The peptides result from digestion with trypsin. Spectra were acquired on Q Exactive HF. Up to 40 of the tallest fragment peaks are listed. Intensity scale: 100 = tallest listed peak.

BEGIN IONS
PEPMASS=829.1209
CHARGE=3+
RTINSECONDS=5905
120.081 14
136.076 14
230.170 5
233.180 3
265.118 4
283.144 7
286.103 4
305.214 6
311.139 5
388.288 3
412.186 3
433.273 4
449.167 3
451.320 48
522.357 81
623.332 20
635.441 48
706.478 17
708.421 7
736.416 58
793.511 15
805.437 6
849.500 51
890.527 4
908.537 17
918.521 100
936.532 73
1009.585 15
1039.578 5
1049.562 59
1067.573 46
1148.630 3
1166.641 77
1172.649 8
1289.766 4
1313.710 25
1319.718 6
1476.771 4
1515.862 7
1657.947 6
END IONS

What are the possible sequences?
1. (tmtpro)-SSSGILSMVFYTDSAIAK(tmtpro) 99%

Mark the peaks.
imm. F = 120.08, imm. Y = 136.08, YT internal = 265.12, FY-CO internal = 283.14, intact tag = 305.21, FY internal = 311.14, FYT internal = 412.19, y1 = 451.32, y2 = 522.36, b4 = 623.33, y3 = 635.44, y4 = 706.48, a5 = 708.42, b5 = 736.42, y5 = 793.51, b6 = 849.50, y6-H2O = 890.53, y6 = 908.54, b7-H2O = 918.52, b7 = 936.53, y7 = 1009.59, a8 = 1039.58, b8-H2O = 1049.56, b8 = 1067.57, b9-H2O = 1148.63, b9 = 1166.64, y8 = 1172.65, b10 = 1313.71, y9 = 1319.72, b11 = 1476.77